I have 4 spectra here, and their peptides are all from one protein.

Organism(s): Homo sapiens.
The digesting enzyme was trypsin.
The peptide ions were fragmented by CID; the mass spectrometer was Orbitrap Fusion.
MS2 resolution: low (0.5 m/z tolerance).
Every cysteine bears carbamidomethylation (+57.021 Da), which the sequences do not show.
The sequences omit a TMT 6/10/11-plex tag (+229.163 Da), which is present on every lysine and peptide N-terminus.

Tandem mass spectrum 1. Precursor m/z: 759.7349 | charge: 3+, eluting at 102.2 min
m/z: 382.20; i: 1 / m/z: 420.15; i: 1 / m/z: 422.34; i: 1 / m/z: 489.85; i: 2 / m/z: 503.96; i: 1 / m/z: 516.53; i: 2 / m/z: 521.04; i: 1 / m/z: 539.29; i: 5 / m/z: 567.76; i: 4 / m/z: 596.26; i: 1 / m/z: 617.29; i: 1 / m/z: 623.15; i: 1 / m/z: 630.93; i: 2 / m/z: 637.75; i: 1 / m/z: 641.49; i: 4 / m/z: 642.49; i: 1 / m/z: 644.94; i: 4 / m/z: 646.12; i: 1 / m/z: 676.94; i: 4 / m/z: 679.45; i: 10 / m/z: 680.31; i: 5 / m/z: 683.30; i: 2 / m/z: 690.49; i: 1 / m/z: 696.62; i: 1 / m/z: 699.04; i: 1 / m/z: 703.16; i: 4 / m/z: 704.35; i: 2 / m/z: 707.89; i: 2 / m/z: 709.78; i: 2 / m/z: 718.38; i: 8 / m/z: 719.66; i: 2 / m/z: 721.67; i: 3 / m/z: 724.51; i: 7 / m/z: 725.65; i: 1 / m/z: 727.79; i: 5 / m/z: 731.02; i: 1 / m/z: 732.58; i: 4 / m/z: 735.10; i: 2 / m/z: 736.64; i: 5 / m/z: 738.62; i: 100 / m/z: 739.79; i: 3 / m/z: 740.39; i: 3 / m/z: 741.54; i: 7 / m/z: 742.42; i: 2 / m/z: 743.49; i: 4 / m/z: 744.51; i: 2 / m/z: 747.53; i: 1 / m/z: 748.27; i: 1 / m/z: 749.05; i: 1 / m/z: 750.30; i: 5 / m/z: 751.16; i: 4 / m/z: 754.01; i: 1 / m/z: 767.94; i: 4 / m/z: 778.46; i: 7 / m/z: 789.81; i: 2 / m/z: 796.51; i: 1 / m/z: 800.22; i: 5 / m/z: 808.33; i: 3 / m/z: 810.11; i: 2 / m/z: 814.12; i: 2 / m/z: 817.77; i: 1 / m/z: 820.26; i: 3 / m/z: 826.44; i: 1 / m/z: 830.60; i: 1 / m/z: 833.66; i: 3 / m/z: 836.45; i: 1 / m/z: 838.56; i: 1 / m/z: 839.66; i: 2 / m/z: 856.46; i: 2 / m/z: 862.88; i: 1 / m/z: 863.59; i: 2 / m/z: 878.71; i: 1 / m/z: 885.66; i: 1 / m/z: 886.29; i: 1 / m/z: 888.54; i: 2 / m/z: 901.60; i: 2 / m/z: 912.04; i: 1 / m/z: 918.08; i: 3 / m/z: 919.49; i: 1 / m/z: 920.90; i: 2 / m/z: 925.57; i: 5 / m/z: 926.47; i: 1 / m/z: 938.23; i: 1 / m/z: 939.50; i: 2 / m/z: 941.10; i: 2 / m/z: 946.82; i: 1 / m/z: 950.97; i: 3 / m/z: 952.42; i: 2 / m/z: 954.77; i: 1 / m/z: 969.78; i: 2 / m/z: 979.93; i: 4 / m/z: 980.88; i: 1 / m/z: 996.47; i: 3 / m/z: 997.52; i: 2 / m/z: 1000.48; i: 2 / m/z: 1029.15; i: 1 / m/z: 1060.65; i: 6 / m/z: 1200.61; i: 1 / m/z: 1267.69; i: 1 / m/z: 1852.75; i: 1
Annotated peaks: y_6+ (679.45) | y_7+ +V (778.46) | y_8+ +F (925.57) | y_9+ +A (996.47) | b_9++ (641.49) | b_10++ +A (676.94) | b_12++ +FV (800.22) | b_7-NH3+ (1060.65) | b_11-H2O++ (741.54) | y_6+ iso1 (680.31) | y_8+ iso1 (926.47) | y_9+ iso1 (997.52)
Assignment: KGFGGTAGM(+15.99)AFVGTVCSR (99%)

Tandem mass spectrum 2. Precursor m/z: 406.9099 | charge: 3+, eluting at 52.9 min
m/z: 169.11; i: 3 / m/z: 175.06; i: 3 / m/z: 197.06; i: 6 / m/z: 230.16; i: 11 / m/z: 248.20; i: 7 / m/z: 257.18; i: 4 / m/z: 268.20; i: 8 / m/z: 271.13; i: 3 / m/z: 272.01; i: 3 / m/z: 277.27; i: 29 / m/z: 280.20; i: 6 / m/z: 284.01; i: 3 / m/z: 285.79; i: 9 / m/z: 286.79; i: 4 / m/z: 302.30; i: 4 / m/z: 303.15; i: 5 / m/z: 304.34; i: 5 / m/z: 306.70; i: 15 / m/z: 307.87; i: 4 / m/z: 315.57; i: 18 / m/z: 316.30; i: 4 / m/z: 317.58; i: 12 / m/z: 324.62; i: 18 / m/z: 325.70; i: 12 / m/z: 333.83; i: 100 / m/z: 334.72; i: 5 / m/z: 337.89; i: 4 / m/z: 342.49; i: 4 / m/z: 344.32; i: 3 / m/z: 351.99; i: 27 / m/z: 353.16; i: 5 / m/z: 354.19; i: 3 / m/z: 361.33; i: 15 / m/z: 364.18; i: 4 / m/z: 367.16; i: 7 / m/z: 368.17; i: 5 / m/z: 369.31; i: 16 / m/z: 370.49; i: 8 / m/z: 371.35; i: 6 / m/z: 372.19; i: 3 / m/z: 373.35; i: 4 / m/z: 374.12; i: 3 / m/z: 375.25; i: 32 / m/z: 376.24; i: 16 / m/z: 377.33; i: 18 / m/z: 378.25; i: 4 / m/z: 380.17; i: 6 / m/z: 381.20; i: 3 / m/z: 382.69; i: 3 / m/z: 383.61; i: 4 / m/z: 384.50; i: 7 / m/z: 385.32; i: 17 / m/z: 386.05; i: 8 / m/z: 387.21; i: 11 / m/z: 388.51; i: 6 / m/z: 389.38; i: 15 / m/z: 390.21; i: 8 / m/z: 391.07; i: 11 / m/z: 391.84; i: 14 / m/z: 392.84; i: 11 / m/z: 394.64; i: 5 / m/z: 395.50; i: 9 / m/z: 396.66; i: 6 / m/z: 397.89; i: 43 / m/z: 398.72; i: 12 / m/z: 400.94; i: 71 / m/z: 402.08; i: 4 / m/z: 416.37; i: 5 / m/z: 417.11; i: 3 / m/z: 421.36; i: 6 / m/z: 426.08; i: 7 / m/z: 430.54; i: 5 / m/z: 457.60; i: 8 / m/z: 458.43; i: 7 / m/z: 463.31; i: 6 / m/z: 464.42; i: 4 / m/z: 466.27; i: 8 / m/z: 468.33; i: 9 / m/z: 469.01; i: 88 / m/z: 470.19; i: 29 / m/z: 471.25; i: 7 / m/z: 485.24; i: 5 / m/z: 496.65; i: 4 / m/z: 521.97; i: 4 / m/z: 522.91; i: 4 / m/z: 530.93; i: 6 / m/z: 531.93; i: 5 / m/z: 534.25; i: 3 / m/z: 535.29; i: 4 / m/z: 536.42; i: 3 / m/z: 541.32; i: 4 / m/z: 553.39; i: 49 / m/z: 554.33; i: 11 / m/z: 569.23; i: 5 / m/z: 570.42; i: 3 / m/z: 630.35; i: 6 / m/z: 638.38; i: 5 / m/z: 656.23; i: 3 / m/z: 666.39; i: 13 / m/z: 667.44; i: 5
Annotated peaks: y_1+ +R (175.06) | y_3+ +PP (369.31) | y_6+ +PVT (666.39) | y_6++ (333.83) | y_7++ +S (377.33) | b_1+ +H (367.16) | b_2+ +V (466.27) | b_3+ +S (553.39) | b_3++ (277.27) | b_5++ +PV (375.25) | parent-H2O+++ (400.94) | b_3+ iso1 (554.33) | y_6+ iso1 (667.44)
Assignment: HVSPVTPPR (99%)

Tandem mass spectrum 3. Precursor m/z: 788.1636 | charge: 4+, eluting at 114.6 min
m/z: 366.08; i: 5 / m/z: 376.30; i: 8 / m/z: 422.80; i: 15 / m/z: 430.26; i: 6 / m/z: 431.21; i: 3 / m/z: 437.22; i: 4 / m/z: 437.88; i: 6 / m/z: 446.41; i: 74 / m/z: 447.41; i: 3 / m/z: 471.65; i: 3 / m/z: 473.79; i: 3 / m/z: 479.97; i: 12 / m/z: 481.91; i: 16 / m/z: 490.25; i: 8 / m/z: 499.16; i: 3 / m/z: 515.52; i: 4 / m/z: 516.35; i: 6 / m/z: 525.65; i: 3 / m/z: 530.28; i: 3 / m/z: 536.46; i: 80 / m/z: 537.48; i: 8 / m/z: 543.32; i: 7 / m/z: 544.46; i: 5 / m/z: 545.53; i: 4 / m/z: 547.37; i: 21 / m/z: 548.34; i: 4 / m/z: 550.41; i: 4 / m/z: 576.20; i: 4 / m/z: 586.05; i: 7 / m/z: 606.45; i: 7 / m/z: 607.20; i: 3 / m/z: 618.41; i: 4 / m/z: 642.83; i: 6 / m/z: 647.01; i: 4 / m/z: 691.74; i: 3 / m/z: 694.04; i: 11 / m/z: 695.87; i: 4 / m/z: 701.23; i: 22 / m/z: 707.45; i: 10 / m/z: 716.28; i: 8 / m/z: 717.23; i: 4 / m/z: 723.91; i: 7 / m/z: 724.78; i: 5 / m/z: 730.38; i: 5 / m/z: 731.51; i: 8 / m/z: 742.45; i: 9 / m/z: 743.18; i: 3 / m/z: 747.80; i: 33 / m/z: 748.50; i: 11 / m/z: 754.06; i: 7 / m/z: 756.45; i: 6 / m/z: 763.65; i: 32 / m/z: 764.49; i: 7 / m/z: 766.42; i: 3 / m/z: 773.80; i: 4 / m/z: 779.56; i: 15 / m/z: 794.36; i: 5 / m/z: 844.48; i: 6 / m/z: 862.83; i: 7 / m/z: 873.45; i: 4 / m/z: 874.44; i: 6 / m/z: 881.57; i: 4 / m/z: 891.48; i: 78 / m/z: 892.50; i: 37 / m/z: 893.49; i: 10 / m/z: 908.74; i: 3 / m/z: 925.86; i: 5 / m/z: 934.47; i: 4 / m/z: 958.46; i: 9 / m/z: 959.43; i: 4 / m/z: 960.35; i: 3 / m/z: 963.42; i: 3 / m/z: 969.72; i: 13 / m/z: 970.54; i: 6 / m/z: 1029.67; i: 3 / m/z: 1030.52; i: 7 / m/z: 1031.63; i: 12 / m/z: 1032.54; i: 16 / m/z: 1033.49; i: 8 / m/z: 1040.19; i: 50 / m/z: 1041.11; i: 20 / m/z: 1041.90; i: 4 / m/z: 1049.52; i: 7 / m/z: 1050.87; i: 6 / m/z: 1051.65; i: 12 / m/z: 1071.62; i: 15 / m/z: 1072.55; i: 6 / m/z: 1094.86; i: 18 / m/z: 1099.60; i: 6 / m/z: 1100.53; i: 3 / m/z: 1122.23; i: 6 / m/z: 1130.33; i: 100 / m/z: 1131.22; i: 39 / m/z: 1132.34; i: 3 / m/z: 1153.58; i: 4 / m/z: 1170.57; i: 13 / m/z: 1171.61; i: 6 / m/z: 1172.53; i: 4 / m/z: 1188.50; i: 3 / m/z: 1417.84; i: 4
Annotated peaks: y_1+ +K (376.30) | y_2+ +N (490.25) | y_3+ +G (547.37) | y_4+ +C (707.45) | y_5+ +S (794.36) | y_6+ +P (891.48) | y_6++ (446.41) | y_7++ +A (481.91) | y_8+ +S (1049.52) | y_15++ (1040.19) | y_15+++ (694.04) | y_17++ +NI (1153.58) | b_4+ (618.41) | b_6+ +LL (844.48) | b_6++ (422.80) | b_7+ +N (958.46) | b_7++ (479.97) | b_8+ +I (1071.62) | b_8++ (536.46) | b_10++ +PK (763.65) | b_14++ (969.72) | b_16++ +YS (1094.86) | b_17++ +A (1130.33) | y_6-H2O+ (873.45) | y_8-NH3+ (1032.54) | a_3+ (430.26) | b_5+ or y_16+++ (731.51) | y_3+ iso1 (548.34) | y_6+ iso1 (892.50) | b_7+ iso1 (959.43) | y_8-NH3+ iso1 (1033.49) | b_8+ iso1 (1072.55)
Assignment: GGNCLLNIPKPDEAYSAPSCGNK (99%)

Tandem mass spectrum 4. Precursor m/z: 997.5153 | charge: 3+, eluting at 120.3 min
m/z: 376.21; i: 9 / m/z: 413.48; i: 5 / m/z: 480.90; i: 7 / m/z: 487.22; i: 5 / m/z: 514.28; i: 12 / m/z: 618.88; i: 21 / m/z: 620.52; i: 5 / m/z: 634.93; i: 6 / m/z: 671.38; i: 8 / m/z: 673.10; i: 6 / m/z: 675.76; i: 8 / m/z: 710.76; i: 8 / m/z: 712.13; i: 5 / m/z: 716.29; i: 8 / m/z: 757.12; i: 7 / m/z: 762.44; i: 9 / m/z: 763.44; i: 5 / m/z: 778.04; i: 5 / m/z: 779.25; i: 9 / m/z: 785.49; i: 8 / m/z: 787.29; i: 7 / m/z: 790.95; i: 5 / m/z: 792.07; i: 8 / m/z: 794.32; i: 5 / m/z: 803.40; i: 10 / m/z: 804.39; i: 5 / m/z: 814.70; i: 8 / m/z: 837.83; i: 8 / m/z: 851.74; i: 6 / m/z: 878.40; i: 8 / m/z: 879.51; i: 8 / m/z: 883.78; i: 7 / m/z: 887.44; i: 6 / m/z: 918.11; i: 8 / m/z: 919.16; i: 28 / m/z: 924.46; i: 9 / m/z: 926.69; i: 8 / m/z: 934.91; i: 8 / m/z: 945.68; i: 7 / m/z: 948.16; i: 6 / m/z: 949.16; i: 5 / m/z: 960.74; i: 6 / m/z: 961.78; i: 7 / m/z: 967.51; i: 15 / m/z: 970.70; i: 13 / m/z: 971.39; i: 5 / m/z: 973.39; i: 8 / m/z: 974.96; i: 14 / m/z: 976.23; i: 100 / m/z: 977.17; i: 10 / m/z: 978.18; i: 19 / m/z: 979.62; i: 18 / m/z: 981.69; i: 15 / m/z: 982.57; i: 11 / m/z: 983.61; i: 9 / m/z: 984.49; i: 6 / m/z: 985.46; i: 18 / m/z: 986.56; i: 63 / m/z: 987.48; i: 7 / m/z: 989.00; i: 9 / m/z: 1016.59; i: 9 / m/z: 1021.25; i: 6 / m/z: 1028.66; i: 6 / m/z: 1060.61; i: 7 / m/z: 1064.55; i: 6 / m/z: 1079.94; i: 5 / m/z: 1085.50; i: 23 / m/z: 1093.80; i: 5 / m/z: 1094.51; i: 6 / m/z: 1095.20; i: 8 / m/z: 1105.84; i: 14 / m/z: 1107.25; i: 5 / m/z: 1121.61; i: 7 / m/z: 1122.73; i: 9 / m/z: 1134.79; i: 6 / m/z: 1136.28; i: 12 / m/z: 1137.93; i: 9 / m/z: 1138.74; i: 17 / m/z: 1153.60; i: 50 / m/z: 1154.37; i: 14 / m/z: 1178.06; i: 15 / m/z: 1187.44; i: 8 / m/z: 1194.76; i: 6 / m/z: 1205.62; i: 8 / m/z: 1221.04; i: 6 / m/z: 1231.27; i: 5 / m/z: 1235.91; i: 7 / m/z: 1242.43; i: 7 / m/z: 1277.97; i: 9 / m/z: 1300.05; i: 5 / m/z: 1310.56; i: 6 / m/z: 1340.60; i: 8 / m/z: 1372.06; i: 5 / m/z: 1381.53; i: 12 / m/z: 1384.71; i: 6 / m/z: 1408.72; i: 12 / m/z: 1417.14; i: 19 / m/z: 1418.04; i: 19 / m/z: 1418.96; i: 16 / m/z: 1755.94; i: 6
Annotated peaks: y_1+ +K (376.21) | y_4+ +VQK (960.74) | y_4++ (480.90) | y_6+ +CD (1235.91) | y_9++ +NYD (814.70) | b_4+ (779.25) | b_7+ +VDA (1064.55) | b_13+ (1755.94) | b_4-NH3+ (762.44) | b_5+ or b_13++ (878.40) | b_4-NH3+ iso1 (763.44)
Assignment: NFQCVDASVLNYDCDVQKK (98%)

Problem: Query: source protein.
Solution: Disintegrin and metalloproteinase domain-containing protein 9 (ADAM9, Q13443).

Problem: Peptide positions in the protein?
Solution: KGFGGTAGMAFVGTVCSR (307-324), GGNCLLNIPKPDEAYSAPSCGNK (398-420), NFQCVDASVLNYDCDVQKK (631-649), HVSPVTPPR (756-764).

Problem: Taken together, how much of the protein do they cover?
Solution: Out of 819 residues, 69; that is 8%.